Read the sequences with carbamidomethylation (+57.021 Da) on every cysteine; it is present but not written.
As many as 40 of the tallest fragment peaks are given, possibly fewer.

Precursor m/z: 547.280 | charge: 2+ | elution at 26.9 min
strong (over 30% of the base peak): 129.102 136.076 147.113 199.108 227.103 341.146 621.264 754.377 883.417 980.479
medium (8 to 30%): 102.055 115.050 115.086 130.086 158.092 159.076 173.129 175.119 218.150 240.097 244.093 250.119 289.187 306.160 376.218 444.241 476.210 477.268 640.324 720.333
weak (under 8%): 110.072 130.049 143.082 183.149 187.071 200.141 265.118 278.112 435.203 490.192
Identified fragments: y1-18 129.102, y9 980.479, y8 883.417, y7 754.377, int. PE-28 199.108, y1 147.113, int. PE 227.103, int. PEN 341.146, imm(Y) 136.076, y5 477.268, y1-17 130.086, imm(E) 102.055, y2 218.150, y6 640.324, y4 376.218, int. AA-28 115.086, y3 289.187, int. NY-28 250.119, int. SA 159.076, int. AA 143.082, int. NY 278.112, int. YT 265.118, y2-18 200.141, a2 183.149
Peptide call: IPENYTSAAK (secure, 99%)
Modifications: none
Elemental formula: C48H76N12O17
Theoretical neutral mass: 1092.5451 Da
Cleavages seen: 9 of 9
Neutral mass: 1092.545 Da
Further peaks fit a co-eluting peptide: GGEQVADEMR, 2+, precursor 546.24. Ions: b2 115.050, y1 175.119, b3 244.093, y2 306.160, y3 435.203, y5 621.264, y6 720.333

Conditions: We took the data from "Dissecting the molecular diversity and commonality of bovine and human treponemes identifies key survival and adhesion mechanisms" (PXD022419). Conditions of this sample: material: cell pellet. Protease for the digest: trypsin. Mass spectrometer: Q Exactive.